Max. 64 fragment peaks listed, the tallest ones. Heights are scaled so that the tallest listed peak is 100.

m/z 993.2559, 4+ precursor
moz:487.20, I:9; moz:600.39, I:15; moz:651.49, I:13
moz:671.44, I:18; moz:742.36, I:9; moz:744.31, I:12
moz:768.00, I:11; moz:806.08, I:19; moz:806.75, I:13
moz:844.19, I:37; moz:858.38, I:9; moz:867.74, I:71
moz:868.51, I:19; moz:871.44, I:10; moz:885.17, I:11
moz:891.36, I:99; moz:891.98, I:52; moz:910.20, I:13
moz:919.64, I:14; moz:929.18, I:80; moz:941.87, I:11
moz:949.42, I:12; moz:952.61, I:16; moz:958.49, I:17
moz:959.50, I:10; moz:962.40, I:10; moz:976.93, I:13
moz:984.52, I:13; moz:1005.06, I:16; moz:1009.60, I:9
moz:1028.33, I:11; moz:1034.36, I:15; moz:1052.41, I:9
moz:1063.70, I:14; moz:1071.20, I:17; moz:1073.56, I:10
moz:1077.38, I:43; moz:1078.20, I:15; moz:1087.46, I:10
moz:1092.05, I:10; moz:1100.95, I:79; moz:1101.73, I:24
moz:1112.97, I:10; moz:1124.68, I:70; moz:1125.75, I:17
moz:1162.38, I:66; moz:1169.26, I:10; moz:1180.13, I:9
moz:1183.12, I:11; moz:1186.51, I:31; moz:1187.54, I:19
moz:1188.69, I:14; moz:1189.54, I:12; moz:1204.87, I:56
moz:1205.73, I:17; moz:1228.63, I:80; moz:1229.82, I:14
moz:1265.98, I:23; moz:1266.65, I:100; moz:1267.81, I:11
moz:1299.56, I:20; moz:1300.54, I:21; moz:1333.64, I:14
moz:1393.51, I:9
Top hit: [TMT6plex]-LADDVDLEQVANETHGHVGADLAALC[Nethylmaleimide]SEAALQAIR
Chance of being right: 99%
Other candidates: nothing close
Formula: C166[13C]4H274N47[15N]O59S
Theoretical neutral mass: 3968.9741 Da
Precursor error: +5.1 ppm
Bond coverage: 16 of 34
Neutral mass: 3968.994 Da
Order taken from the database: L1-D6, L7-Q9, V10-H17, V18-G19, D21-L22, A33-R35
Peaks accounted for: y4 = 487.20; y5 = 600.39; y6 = 671.44; y7 = 742.36; y8 = 871.44; y9 = 958.49; y10 = 1186.51; y11 = 1299.56; y18²⁺ = 949.42; b6 = 858.38; b9 = 1228.63; b19³⁺ = 744.31; b20³⁺ = 768.00; b22³⁺ = 844.19; b23²⁺ = 1300.54; b23³⁺ = 867.74; b24³⁺ = 891.36; b25³⁺ = 929.18; b26³⁺ = 1005.06; b32³⁺ = 1204.87; y9 isotope = 959.50; y10 isotope = 1187.54

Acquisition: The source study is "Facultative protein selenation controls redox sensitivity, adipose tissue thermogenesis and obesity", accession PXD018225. The sample under study is from Mus musculus. Proteins were subjected to digestion with trypsin. Mass spectrometer LTQ Orbitrap Velos, fragmentation CID. Fragment masses are of low resolution, good to about 0.5 m/z.